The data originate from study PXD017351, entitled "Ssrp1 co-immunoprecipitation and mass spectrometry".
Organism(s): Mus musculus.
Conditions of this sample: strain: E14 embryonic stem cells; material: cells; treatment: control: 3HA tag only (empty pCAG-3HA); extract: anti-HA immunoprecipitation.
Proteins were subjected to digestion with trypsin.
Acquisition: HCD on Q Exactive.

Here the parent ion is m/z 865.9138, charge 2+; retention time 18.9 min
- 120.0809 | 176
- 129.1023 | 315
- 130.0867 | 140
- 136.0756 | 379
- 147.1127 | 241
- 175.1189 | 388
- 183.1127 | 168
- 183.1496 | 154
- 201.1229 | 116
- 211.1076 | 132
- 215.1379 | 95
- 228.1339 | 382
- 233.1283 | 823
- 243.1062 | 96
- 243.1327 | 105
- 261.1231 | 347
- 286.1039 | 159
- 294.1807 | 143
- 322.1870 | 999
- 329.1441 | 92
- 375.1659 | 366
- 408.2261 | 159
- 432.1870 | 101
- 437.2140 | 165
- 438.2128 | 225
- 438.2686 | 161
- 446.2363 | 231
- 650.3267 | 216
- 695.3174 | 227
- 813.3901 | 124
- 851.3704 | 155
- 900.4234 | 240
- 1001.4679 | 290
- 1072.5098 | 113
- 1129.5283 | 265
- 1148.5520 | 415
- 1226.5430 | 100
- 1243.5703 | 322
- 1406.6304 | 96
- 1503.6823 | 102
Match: INPYNGATSYNQNFK
Assignment confidence: 99%
Alternative assignments: nothing close
PTMs: none | Elemental formula: C77H111N21O25 | Theoretical neutral mass: 1729.8060 Da | Matched intensity: 59% | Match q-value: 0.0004 | Species: Mus musculus
Peak assignments: 233.1283 [int. PY-CO]; 228.1339 [b(2)]; 136.0756 [imm Y]; 375.1659 [int. NPY]; 261.1231 [int. PY]; 1243.5703 [y(11)]; 129.1023 [y(1)-H2O]; 1001.4679 [y(8)]; 1129.5283 [y(10)]; 147.1127 [y(1)]; 900.4234 [y(7)]; 650.3267 [y(5)]; 120.0809 [imm F]; 408.2261 [y(3)]; 294.1807 [y(2)]; 130.0867 [y(1)-NH3]; 211.1076 [b(2)-NH3]; 813.3901 [y(6)]; 1072.5098 [y(9)]; 1503.6823 [y(13)]; 432.1870 [int. PYNG]; 1226.5430 [y(11)-NH3]; 1406.6304 [y(12)]